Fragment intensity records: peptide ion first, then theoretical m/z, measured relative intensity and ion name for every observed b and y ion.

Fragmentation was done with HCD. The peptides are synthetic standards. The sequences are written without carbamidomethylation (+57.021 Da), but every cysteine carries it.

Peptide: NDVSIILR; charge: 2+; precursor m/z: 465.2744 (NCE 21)
* 175.12 -> 3.0 <y1>
* 230.08 -> 46.0 <b2>
* 288.20 -> 6.0 <y2>
* 329.15 -> 35.0 <b3>
* 350.74 -> 2.0 <y6^2>
* 401.29 -> 19.0 <y3>
* 416.18 -> 4.0 <b4>
* 514.37 -> 18.0 <y4>
* 601.40 -> 100.0 <y5>
* 700.47 -> 49.0 <y6>
* 815.50 -> 7.0 <y7>

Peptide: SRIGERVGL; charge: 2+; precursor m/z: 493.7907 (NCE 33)
* 132.10 -> 15.0 <y1>
* 189.12 -> 30.0 <y2>
* 244.14 -> 22.0 <b2>
* 288.19 -> 4.0 <y3>
* 350.20 -> 39.0 <b6^2>
* 357.22 -> 4.0 <b3>
* 399.73 -> 4.0 <b7^2>
* 414.25 -> 7.0 <b4>
* 428.24 -> 10.0 <b8^2>
* 444.29 -> 22.0 <y4>
* 450.27 -> 5.0 <y8^2>
* 543.29 -> 19.0 <b5>
* 573.34 -> 7.0 <y5>
* 630.36 -> 79.0 <y6>
* 743.44 -> 100.0 <y7>

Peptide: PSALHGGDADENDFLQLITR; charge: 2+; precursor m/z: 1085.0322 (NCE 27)
* 175.12 -> 9.6 <y1>
* 185.09 -> 1.1 <b2>
* 256.13 -> 25.5 <b3>
* 276.17 -> 13.8 <y2>
* 369.21 -> 17.0 <b4>
* 389.25 -> 12.8 <y3>
* 502.33 -> 13.8 <y4>
* 506.27 -> 64.9 <b5>
* 563.29 -> 21.3 <b6>
* 620.32 -> 6.4 <b7>
* 630.39 -> 11.7 <y5>
* 735.34 -> 27.7 <b8>
* 743.48 -> 6.4 <y6>
* 806.38 -> 8.5 <b9>
* 834.37 -> 3.2 <b16^2>
* 890.55 -> 31.9 <y7>
* 890.91 -> 4.3 <b17^2>
* 900.93 -> 100.0 <y16^2>
* 921.41 -> 23.4 <b10>
* 957.47 -> 18.1 <y17^2>
* 992.99 -> 19.2 <y18^2>
* 1005.57 -> 5.3 <y8>
* 1036.51 -> 11.7 <y19^2>
* 1050.45 -> 8.5 <b11>
* 1119.62 -> 10.6 <y9>
* 1164.49 -> 4.3 <b12>
* 1248.66 -> 25.5 <y10>
* 1279.52 -> 17.0 <b13>
* 1363.69 -> 11.7 <y11>
* 1426.59 -> 4.3 <b14>
* 1434.72 -> 24.5 <y12>
* 1539.67 -> 6.4 <b15>
* 1549.75 -> 5.3 <y13>
* 1606.77 -> 16.0 <y14>
* 1663.79 -> 66.0 <y15>
* 1667.73 -> 4.3 <b16>
* 1780.81 -> 4.3 <b17>
* 1800.85 -> 16.0 <y16>
* 1893.90 -> 3.2 <b18>

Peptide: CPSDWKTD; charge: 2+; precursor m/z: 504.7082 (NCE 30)
* 134.04 -> 15.0 <y1>
* 235.09 -> 75.0 <y2>
* 258.09 -> 25.0 <b2>
* 345.12 -> 10.0 <b3>
* 363.19 -> 35.0 <y3>
* 424.69 -> 100.0 <y7^2>
* 438.19 -> 20.0 <b7^2>
* 460.15 -> 40.0 <b4>
* 549.27 -> 30.0 <y4>
* 646.23 -> 15.0 <b5>
* 664.29 -> 15.0 <y5>
* 751.33 -> 40.0 <y6>
* 774.32 -> 15.0 <b6>
* 848.38 -> 30.0 <y7>

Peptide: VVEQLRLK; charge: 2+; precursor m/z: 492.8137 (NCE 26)
* 147.11 -> 5.0 <y1>
* 199.14 -> 37.0 <b2>
* 260.20 -> 4.0 <y2>
* 328.19 -> 5.0 <b3>
* 329.22 -> 1.0 <y5^2>
* 363.22 -> 2.0 <b6^2>
* 393.75 -> 28.0 <y6^2>
* 416.30 -> 8.0 <y3>
* 443.28 -> 33.0 <y7^2>
* 456.25 -> 2.0 <b4>
* 529.38 -> 11.0 <y4>
* 657.44 -> 23.0 <y5>
* 725.43 -> 5.0 <b6>
* 786.48 -> 100.0 <y6>
* 838.51 -> 6.0 <b7>
* 885.55 -> 12.0 <y7>

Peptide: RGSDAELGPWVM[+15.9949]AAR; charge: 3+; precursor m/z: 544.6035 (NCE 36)
* 175.12 -> 9.0 <y1>
* 246.16 -> 3.0 <y2>
* 282.15 -> 2.0 <y5^2>
* 317.19 -> 8.0 <y3>
* 375.19 -> 1.0 <y6^2>
* 416.19 -> 25.0 <b4>
* 423.72 -> 21.0 <y7^2>
* 452.23 -> 2.0 <y8^2>
* 464.23 -> 20.0 <y4>
* 487.23 -> 21.0 <b5>
* 535.26 -> 1.0 <b10^2>
* 563.30 -> 31.0 <y5>
* 616.27 -> 100.0 <b6>
* 729.35 -> 13.0 <b7>
* 749.38 -> 21.0 <y6>
* 786.37 -> 46.0 <b8>
* 846.43 -> 11.0 <y7>
* 903.45 -> 7.0 <y8>
* 1069.51 -> 3.0 <b10>

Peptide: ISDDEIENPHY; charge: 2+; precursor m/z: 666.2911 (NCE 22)
* 201.12 -> 52.0 <b2>
* 316.15 -> 13.0 <b3>
* 319.14 -> 19.0 <y2>
* 416.19 -> 52.0 <y3>
* 431.18 -> 21.0 <b4>
* 508.72 -> 2.0 <y8^2>
* 530.24 -> 49.0 <y4>
* 560.22 -> 47.0 <b5>
* 566.23 -> 8.0 <y9^2>
* 575.75 -> 10.0 <b10^2>
* 609.75 -> 15.0 <y10^2>
* 659.28 -> 100.0 <y5>
* 673.30 -> 28.0 <b6>
* 772.36 -> 71.0 <y6>
* 802.35 -> 23.0 <b7>
* 901.41 -> 29.0 <y7>
* 916.39 -> 15.0 <b8>
* 1016.43 -> 33.0 <y8>
* 1131.46 -> 90.0 <y9>
* 1218.49 -> 84.0 <y10>

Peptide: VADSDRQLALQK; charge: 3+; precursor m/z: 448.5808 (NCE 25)
* 147.11 -> 4.0 <y1>
* 171.11 -> 15.0 <b2>
* 275.17 -> 3.0 <y2>
* 286.14 -> 1.0 <b3>
* 388.26 -> 2.0 <y3>
* 428.77 -> 3.0 <y7^2>
* 459.29 -> 2.0 <y4>
* 486.29 -> 1.0 <y8^2>
* 529.80 -> 15.0 <y9^2>
* 587.31 -> 91.0 <y10^2>
* 622.83 -> 100.0 <y11^2>

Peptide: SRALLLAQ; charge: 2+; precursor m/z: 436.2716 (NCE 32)
* 147.08 -> 100.0 <y1>
* 218.11 -> 41.0 <y2>
* 244.14 -> 5.0 <b2>
* 315.18 -> 3.0 <b3>
* 331.20 -> 2.0 <y3>
* 428.26 -> 17.0 <b4>
* 541.35 -> 79.0 <b5>
* 654.43 -> 99.0 <b6>
* 725.47 -> 62.0 <b7>